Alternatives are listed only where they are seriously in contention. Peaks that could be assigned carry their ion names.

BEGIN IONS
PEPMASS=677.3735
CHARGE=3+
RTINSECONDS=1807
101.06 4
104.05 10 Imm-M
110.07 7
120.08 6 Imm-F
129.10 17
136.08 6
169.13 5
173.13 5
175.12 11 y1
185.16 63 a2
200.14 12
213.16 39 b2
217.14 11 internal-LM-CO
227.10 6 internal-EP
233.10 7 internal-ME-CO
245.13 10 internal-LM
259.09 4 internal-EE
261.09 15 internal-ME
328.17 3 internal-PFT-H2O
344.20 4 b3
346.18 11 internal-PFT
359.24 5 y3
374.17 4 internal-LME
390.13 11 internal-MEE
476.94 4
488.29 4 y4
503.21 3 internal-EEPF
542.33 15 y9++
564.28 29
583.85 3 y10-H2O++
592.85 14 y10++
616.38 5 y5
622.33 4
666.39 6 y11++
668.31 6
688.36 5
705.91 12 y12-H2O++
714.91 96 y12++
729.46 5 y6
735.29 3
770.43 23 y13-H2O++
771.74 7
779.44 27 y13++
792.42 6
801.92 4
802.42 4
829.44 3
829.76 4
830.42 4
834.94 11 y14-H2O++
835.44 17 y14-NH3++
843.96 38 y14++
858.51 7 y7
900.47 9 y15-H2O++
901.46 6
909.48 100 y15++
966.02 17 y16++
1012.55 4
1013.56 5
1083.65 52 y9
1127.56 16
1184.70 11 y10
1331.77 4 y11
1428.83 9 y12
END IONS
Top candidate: VLMEEPFTPKELKEAIR [99%]
PTMs: none; Elemental formula: C92H152N22O27S; Calculated monoisotopic mass: 2029.0918 Da; Error: +3.4 ppm; Share of listed intensity explained: 81%; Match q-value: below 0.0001; Neutral mass: 2029.099 Da; Residues whose order the peaks leave open: P9-K10, A15-I16

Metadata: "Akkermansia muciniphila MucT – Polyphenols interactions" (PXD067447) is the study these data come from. The sample is from Akkermansia muciniphila ATCC BAA-835. Sample details: strain: MucT (ATCC BAA-835); material: cells; medium: basal medium; treatment: vehicle control; time: 21 h. Enzyme used for proteolysis: trypsin. Which instrument and fragmentation? Orbitrap Exploris 480 and HCD.